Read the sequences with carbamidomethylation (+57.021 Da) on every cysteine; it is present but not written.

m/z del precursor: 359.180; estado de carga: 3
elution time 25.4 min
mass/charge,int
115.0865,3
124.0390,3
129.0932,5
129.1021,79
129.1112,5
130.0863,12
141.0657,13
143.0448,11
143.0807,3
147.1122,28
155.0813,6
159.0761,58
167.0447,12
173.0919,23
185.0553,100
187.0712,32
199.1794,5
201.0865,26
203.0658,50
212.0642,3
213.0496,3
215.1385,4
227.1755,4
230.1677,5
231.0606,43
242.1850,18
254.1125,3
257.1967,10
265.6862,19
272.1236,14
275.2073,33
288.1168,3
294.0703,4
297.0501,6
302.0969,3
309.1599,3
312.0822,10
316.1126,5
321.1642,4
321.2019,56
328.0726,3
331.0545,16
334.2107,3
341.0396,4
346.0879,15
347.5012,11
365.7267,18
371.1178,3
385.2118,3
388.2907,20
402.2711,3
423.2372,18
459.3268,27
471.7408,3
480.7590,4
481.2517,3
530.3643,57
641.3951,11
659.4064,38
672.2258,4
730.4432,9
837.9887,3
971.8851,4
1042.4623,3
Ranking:
1. DDDAEAALKK | 0.99
Mods: none | Molecular formula: C44H74N12O19 | Monoisotopic mass: 1074.5193 Da | Cleavages seen: 8 of 9 | Protein: THUMP domain-containing protein 1 (THUMPD1, Q9NXG2) | Residues: 92-101 | Protein's organism: Homo sapiens | Neutral mass: 1074.518 Da | Stretches of unproven order: none
Marked peaks:
- 147.11: y1
- 275.21: y2
- 388.29: y3
- 459.33: y4
- 230.17: y4++
- 530.36: y5
- 265.69: y5++
- 659.41: y6
- 730.44: y7
- 365.73: y7++
- 423.24: y8++
- 231.06: b2
- 346.09: b3
- 129.10: y1-H2O
- 130.09: y1-NH3
- 257.20: y2-H2O
- 641.40: y6-H2O
- 321.20: y6-H2O++
- 213.05: b2-H2O
- 328.07: b3-H2O
- 203.07: a2
- 115.09: internal-AA-CO
- 143.08: internal-AA
- 159.08: internal-DA-CO
- 173.09: internal-AE-CO
- 187.07: internal-DA
- 201.09: internal-AE
- 242.19: internal-LK
- 254.11: internal-AEA-H2O
- 272.12: internal-AEA
- 302.10: internal-DDA
- 316.11: internal-DAE

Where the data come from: This sample is of Homo sapiens origin. Fragmentation was carried out by HCD.